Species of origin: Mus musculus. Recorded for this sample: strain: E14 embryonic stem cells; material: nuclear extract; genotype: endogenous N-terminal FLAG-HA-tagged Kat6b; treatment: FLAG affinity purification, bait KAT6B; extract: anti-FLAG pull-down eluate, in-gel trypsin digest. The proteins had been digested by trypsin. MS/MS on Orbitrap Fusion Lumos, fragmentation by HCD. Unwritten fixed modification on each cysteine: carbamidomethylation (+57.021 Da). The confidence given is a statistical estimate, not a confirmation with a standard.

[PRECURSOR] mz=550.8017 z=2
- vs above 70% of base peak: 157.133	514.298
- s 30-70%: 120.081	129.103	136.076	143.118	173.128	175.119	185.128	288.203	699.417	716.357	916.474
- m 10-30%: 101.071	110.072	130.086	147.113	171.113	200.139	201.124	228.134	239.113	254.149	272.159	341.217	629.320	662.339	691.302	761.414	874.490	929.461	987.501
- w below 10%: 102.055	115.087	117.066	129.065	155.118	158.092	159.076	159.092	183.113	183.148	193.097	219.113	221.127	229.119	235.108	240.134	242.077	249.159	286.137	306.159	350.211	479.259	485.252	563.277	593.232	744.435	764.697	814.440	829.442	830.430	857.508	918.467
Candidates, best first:
  LASLSDPELR, 99%
Mods: none; Chemical formula: C47H81N13O17; Theoretical neutral mass: 1099.5873 Da; Mass error: +1.4 ppm; Share of listed intensity explained: 50%; Cleavages seen: 8 of 9; Protein: Integrator complex subunit 2 (Ints2, Q80UK8); Species: Mus musculus; Observed mass: 1099.589 Da
Peak annotations: 102.055 immonium E | 157.133 a2 | 158.092 y1-17 | 159.076 internal AS | 173.128 internal SL-28 | 175.119 y1 | 183.113 internal SL-18 | 185.128 b2 | 201.124 internal SL | 254.149 b3-18 | 272.159 b3 | 288.203 y2 | 306.159 y5-18(2+) | 485.252 y9-18(2+) | 514.298 y4 | 629.320 y5 | 716.357 y6 | 829.442 y7 | 916.474 y8 | 987.501 y9